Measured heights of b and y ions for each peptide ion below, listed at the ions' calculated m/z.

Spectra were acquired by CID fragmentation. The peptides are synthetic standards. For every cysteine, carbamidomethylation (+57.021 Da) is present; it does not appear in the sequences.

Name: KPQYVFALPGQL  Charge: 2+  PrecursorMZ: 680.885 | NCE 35
226.155	15	b2
260.160	24	y2
317.182	14	y3
354.214	2	b3
414.235	746	y4
417.729	1	b7^2+
474.271	1	b8^2+
517.277	15	b4
522.797	22	b9^2+
527.319	94	y5
551.308	9	b10^2+
598.356	23	y6
615.338	150	b11^2+
616.345	140	b5
745.424	43	y7
763.414	37	b6
834.451	85	b7
844.493	8	y8
947.535	999	b8
1007.556	3	y9
1044.588	5	b9
1101.609	25	b10
1135.615	10	y10
1229.668	2	b11
1232.667	1	y11

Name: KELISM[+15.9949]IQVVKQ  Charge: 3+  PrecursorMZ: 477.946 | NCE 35
138.089	1	y2^2+
147.076	133	y1
186.118	4	b3^2+
237.158	47	y4^2+
258.145	156	b2
275.171	622	y2
286.176	9	b5^2+
301.187	162	y5^2+
357.729	239	y6^2+
359.694	139	b6^2+
371.229	152	b3
374.240	674	y3
416.236	265	b7^2+
431.247	76	y7^2+
473.308	8	y4
480.265	7	b8^2+
484.313	394	b4
529.799	735	b9^2+
531.305	129	y9^2+
571.345	110	b5
579.334	546	b10^2+
587.847	109	y10^2+
601.367	665	y5
643.381	999	b11^2+
652.368	71	y11^2+
714.451	153	y6
718.380	667	b6
831.464	236	b7
861.486	3	y7
948.518	3	y8
959.523	59	b8
1058.591	62	b9
1061.602	2	y9
1157.660	196	b10

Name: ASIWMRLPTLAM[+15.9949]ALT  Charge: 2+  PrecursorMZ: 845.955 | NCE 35
272.160	4	b3
304.187	7	y3
451.222	29	y4
458.240	11	b4
478.263	1	b8^2+
522.259	70	y5
585.329	11	b10^2+
589.280	16	b5
617.338	19	y11^2+
635.343	20	y6
694.365	215	b12^2+
710.378	93	y12^2+
729.883	999	b13^2+
736.391	53	y7
745.381	130	b6
766.920	20	y13^2+
786.425	845	b14^2+
810.436	11	y14^2+
833.444	142	y8
858.465	290	b7
946.528	65	y9
955.518	14	b8
1056.566	63	b9
1102.629	64	y10
1169.650	280	b10
1233.669	44	y11
1240.687	152	b11
1387.723	52	b12
1419.749	10	y12
1458.760	24	b13

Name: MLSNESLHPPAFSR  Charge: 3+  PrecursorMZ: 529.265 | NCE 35
175.119	5	y1
245.132	330	b2
262.151	6	y2
289.158	17	y5^2+
332.164	47	b3
337.685	256	y6^2+
406.214	95	y7^2+
409.219	13	y3
446.207	15	b4
456.716	31	b8^2+
462.756	48	y8^2+
480.257	62	y4
505.242	17	b9^2+
506.272	265	y9^2+
553.769	4	b10^2+
570.793	137	y10^2+
575.249	27	b5
577.309	49	y5
627.815	338	y11^2+
662.821	245	b12^2+
674.362	191	y6
727.873	999	y13^2+
775.365	7	b7
811.421	22	y7
912.424	53	b8
924.505	3	y8
1011.537	3	y9
1140.580	1	y10
1254.623	1	y11

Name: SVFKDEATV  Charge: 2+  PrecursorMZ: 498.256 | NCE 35
187.108	281	b2
219.134	92	y2
289.153	18	b5^2+
290.171	26	y3
334.176	42	b3
389.193	8	b7^2+
405.206	79	y7^2+
419.214	7	y4
439.716	278	b8^2+
454.740	19	y8^2+
462.271	39	b4
534.241	26	y5
577.298	14	b5
662.336	86	y6
706.341	50	b6
777.378	196	b7
809.404	999	y7
878.425	323	b8
908.472	1	y8

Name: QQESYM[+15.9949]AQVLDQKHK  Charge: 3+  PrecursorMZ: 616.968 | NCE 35
257.124	28	b2
270.666	85	y4^2+
284.172	147	y2
328.180	55	y5^2+
384.722	59	y6^2+
386.167	21	b3
412.267	28	y3
434.256	49	y7^2+
473.199	89	b4
498.285	38	y8^2+
533.804	157	y9^2+
540.325	43	y4
607.322	938	y10^2+
636.262	8	b5
655.352	49	y5
688.853	519	y11^2+
732.369	999	y12^2+
768.436	89	y6
783.298	40	b6
783.367	40	b13^2+
796.891	950	y13^2+
851.896	107	b14^2+
854.335	18	b7
867.505	38	y7
982.393	23	b8
995.563	10	y8
1066.600	12	y9
1081.462	11	b9
1194.546	3	b10
1309.573	7	b11
1437.631	5	b12

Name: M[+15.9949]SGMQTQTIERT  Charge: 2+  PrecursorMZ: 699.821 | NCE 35
235.075	2	b2
276.167	277	y2
292.096	8	b3
374.203	2	y6^2+
405.209	641	y3
423.137	142	b4
424.727	12	y7^2+
488.757	23	y8^2+
518.293	316	y4
551.195	108	b5
554.277	50	y9^2+
582.788	32	y10^2+
619.341	548	y5
626.304	98	y11^2+
640.292	999	b11^2+
652.243	142	b6
747.400	250	y6
780.302	133	b7
848.447	354	y7
881.349	72	b8
976.506	464	y8
994.433	242	b9
1107.546	5	y9
1123.476	221	b10
1164.568	36	y10
1251.600	30	y11

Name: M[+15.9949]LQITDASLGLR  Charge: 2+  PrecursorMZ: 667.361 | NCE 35
261.127	184	b2
288.203	30	y2
345.224	185	y3
366.206	9	y7^2+
389.185	454	b3
458.309	120	y4
473.272	19	y9^2+
502.269	361	b4
537.301	75	y10^2+
545.341	219	y5
593.843	38	y11^2+
603.317	160	b5
616.378	196	y6
718.344	111	b6
731.405	394	y7
789.381	127	b7
832.452	999	y8
876.413	52	b8
945.536	777	y9
989.497	73	b9
1046.519	20	b10
1073.595	529	y10
1159.603	76	b11
1186.679	76	y11

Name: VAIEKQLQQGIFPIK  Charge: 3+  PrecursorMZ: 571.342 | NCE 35
171.113	33	b2
260.197	5	y2
271.171	3	b5^2+
284.197	24	b3
309.205	1	y5^2+
335.200	1	b6^2+
357.250	34	y3
391.742	9	b7^2+
401.745	25	y7^2+
413.239	30	b4
455.771	71	b8^2+
465.774	37	y8^2+
504.318	65	y4
519.801	54	b9^2+
522.316	12	y9^2+
541.334	19	b5
548.311	53	b10^2+
586.345	4	y10^2+
604.854	40	b11^2+
617.402	32	y5
650.393	119	y11^2+
669.393	77	b6
674.424	130	y6
678.388	23	b12^2+
714.914	334	y12^2+
726.914	41	b13^2+
771.456	999	y13^2+
782.477	42	b7
783.456	38	b14^2+
802.482	125	y7
806.975	213	y14^2+
910.536	30	b8
930.541	10	y8
1038.594	2	b9
1043.625	1	y9
1095.616	4	b10
1171.683	1	y10
1208.700	4	b11
1355.768	1	b12

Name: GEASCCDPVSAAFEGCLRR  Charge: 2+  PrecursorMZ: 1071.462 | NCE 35
331.220	2	y2
345.140	5	b4
444.304	5	y3
505.171	24	b5
540.274	6	y9^2+
583.790	16	y10^2+
604.335	3	y4
633.325	9	y11^2+
661.356	80	y5
665.202	8	b6
681.851	999	y12^2+
739.364	14	y13^2+
780.229	66	b7
790.399	12	y6
819.380	11	y14^2+
877.281	18	b8
899.395	6	y15^2+
937.467	10	y7
976.350	17	b9
978.430	283	y17^2+
984.406	10	b18^2+
1008.504	27	y8
1063.382	17	b10
1079.542	4	y9
1134.419	8	b11
1166.573	15	y10
1205.456	13	b12
1265.642	1	y11
1352.525	8	b13
1362.695	190	y12
1477.722	1	y13
1481.567	23	b14
1637.752	1	y14
1698.619	1	b16
1797.783	1	y15
1967.804	20	b18

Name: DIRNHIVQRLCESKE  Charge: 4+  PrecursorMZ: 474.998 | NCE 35
148.060	62	y1
182.097	3	y3^2+
193.113	2	b3^2+
229.118	23	b2
250.135	3	b4^2+
250.473	3	b6^3+
276.155	18	y2
283.496	3	b7^3+
318.664	199	b5^2+
326.182	7	b8^3+
350.506	6	y8^3+
363.187	61	y3
375.206	272	b6^2+
378.216	22	b9^3+
383.176	18	y6^2+
383.529	18	y9^3+
385.219	24	b3
421.224	163	y10^3+
424.741	61	b7^2+
461.227	113	y7^2+
469.254	66	b11^3+
488.770	13	b8^2+
492.230	29	y4
499.262	43	b4
512.268	109	b12^3+
525.256	207	y8^2+
541.279	76	b13^3+
556.958	162	y13^3+
566.820	98	b9^2+
574.790	999	y9^2+
594.653	35	y14^3+
623.362	22	b10^2+
631.332	148	y10^2+
636.321	368	b5
652.261	13	y5
703.378	11	b11^2+
749.405	153	b6
765.345	10	y6
767.899	39	b12^2+
811.415	66	b13^2+
848.474	2	b7
875.462	5	b14^2+
891.476	2	y14^2+
921.446	7	y7
976.532	1	b8
1049.504	2	y8
1132.633	1	b9

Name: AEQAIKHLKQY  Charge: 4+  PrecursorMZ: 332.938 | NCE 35
182.081	110	y1
201.087	152	b2
230.131	1	y5^3+
260.145	91	b7^3+
272.829	5	y6^3+
276.163	103	y4^2+
297.840	5	b8^3+
310.140	41	y2
340.538	8	b9^3+
344.692	49	y5^2+
376.889	744	y9^3+
383.224	78	b10^3+
389.714	531	b7^2+
400.183	40	b4
408.740	155	y6^2+
419.903	999	y10^3+
438.235	73	y3
446.256	4	b8^2+
465.282	97	y7^2+
500.801	74	y8^2+
510.303	77	b9^2+
513.267	7	b5
551.319	43	y4
564.830	15	y9^2+
688.378	7	y5
891.505	1	b8

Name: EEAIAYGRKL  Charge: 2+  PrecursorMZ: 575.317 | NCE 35
259.092	67	b2
260.197	25	y2
318.695	6	y5^2+
330.130	229	b3
354.214	69	y6^2+
410.756	70	y7^2+
416.298	34	y3
443.214	66	b4
445.722	1	b8^2+
446.274	407	y8^2+
473.319	357	y4
509.769	146	b9^2+
510.795	133	y9^2+
514.251	55	b5
636.383	589	y5
677.314	32	b6
707.420	999	y6
734.336	2	b7
820.504	188	y7
890.437	45	b8
891.541	137	y8
1018.532	9	b9
1020.584	3	y9